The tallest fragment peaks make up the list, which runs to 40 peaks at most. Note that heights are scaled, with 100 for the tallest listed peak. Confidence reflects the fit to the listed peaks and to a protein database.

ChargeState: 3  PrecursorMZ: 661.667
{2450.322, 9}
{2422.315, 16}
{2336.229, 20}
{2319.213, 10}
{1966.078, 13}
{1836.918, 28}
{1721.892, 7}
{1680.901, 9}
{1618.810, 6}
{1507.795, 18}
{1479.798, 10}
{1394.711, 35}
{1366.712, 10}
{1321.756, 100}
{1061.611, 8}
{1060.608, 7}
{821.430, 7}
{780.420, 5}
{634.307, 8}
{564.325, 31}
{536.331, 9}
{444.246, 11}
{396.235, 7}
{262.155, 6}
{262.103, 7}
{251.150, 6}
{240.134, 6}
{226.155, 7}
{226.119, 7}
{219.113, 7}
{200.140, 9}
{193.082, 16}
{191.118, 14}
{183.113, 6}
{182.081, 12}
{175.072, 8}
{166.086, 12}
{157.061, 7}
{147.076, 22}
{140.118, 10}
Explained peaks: 147.076 [y1 +Q], 262.103 [y2 +D], 219.113 [b2 +AF], 821.430 [b7], 1394.711 [b11], 1507.795 [b12 +I], 1721.892 [b14 +VD], 1836.918 [b15 +D], 191.118 [a2], 1366.712 [a11], 1479.798 [a12]
Interpretation: AFNKFNVLHWHIVDDQ - high
Modified residues: none
Molecular formula: C93H131N25O24
Theoretical neutral mass: 1981.9799 Da
Share of listed intensity explained: 30%
Taxon: Homo sapiens
Stretches of unproven order: A1-F2, N3-V7, L8-H11, V13-D14

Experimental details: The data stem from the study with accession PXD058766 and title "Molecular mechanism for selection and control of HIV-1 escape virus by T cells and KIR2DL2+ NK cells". The study covers Homo sapiens and Human immunodeficiency virus 1. Sample conditions: strain: CD4.221-C*12:02; material: B lymphoblastoid cells; treatment: HIV-1 NL4-3 PolV472A infection; genotype: virus Pol V472A mutant; time: 3 days post infection; extract: HLA class I peptides (W6/32 immunoprecipitation); fraction: even fraction pool. The peptides were measured without protease digestion. Recorded on Q Exactive HF.